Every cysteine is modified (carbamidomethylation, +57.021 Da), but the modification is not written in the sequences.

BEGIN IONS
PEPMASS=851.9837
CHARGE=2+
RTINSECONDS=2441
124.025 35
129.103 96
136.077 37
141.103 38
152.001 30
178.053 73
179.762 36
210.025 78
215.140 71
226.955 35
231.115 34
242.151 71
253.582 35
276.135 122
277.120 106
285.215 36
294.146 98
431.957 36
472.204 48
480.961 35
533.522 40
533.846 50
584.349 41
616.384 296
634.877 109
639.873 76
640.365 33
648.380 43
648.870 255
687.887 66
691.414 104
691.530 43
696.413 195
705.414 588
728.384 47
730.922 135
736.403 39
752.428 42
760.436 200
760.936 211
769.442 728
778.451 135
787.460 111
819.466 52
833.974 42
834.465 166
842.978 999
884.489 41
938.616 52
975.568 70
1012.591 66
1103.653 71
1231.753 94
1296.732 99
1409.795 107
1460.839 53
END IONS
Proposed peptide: ELGGDKKRKGQVIQF [99%]
PTMs: none; Theoretical neutral mass: 1701.9526 Da; Error: +0.1 ppm; Precursor neutral mass: 1701.953 Da
Fragment ions: 215.140: a2; 242.151: internal-IQ; 276.135: y2-H2O; 277.120: y2-NH3; 294.146: y2; 472.204: b5; 616.384: y10++; 639.873: b12-H2O++; 640.365: b12-NH3++; 648.870: b12++; 696.413: b13-H2O++; 705.414: b13++; 728.384: b7; 730.922: y13++; 760.436: b14-H2O++; 760.936: b14-NH3++; 769.442: b14++; 778.451: y14-H2O++; 787.460: y14++; 819.466: y7; 842.978: precursor-H2O++; 884.489: b8; 975.568: y8; 1012.591: b9; 1103.653: y9; 1231.753: y10; 1296.732: b12; 1409.795: b13; 1460.839: y13

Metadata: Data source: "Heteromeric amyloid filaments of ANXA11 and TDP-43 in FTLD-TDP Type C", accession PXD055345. The sample comes from Homo sapiens. Recorded for this sample: material: prefrontal cortex, sarkosyl-insoluble filament extract; clinical group: FTLD-TDP type C; extract: sarkosyl-insoluble, chymotrypsin digest; fraction: 4. Digestion: chymotrypsin. Setup: Q Exactive Plus, HCD.